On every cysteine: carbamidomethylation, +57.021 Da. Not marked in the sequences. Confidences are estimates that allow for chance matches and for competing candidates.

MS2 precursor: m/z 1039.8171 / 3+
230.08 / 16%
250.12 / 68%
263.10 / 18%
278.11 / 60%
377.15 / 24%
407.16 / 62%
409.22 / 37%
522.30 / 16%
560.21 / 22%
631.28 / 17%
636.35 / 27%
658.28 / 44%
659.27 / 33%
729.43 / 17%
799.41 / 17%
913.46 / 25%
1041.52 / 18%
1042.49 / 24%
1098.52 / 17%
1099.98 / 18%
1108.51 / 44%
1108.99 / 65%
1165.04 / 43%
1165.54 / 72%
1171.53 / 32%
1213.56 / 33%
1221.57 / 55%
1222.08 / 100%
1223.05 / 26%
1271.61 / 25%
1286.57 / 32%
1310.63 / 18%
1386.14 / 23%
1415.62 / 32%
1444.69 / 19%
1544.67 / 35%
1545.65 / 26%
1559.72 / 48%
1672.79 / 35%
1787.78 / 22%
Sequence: EAFDNVLINNSLDKEEDEENYNIAYR [secure, 99%]
Elemental formula: C134H201N35O51; Monoisotopic mass: 3116.4211 Da; Precursor error: +2.7 ppm; Intensity explained: 72%; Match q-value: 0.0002; Measured neutral mass: 3116.429 Da
Annotation: [(409.22, "y3"), (522.30, "y4"), (636.35, "y5"), (799.41, "y6"), (913.46, "y7"), (1042.49, "y8"), (1171.53, "y9"), (1286.57, "y10"), (1415.62, "y11"), (1544.67, "y12"), (1787.78, "y14"), (1108.51, "y18++"), (1165.04, "y19++"), (1221.57, "y20++"), (1099.98, "y18-NH3++"), (560.21, "b5-NH3"), (658.28, "b6-H2O"), (659.27, "b6-NH3"), (230.08, "DN internal"), (250.12, "NY-CO internal"), (263.10, "FD internal"), (278.11, "NY internal"), (377.15, "FDN internal"), (407.16, "ENY internal"), (1165.54, "y19++ iso1"), (1222.08, "y20++ iso1")]

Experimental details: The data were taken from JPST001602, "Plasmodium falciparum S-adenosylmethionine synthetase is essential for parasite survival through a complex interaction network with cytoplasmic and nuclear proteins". Conditions of this sample: organism: Plasmodium falciparum; strain: NF54; extract: streptavidin pull-down of biotinylated proteins; method: nanoLC-MS/MS Orbitrap Exploris 480 DDA positive mode. The protein sample was treated with trypsin for digestion. The peptide ions were fragmented by HCD.